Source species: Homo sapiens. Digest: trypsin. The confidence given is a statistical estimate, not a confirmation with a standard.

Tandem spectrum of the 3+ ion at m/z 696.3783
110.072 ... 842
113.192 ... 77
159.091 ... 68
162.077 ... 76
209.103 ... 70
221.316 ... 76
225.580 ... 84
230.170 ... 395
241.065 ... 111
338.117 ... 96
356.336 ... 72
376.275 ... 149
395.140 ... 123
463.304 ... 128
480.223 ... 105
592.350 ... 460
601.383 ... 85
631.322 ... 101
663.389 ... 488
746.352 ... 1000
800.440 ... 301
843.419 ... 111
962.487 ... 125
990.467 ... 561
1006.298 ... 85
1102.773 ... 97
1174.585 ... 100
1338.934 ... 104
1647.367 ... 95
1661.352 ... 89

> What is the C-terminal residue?
The residue is lysine (K).

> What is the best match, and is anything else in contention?
[TMT6plex]-NSAEDPFIAIHAESK[TMT6plex]
Est. probability: 99%
Not ruled out: nothing close

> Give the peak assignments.
376.275 [y1] | 463.304 [y2] | 592.350 [y3] | 663.389 [y4] | 800.440 [y5] | 631.322 [b4] | 746.352 [b5] | 843.419 [b6] | 990.467 [b7] | 1174.585 [b9] | 209.103 [int HA] | 110.072 [immonium H] | 230.170 [whole tag]

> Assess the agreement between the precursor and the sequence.
With a calculated m/z of 696.3773, the error comes to +1.4 ppm.

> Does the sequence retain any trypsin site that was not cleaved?
The peptide contains none.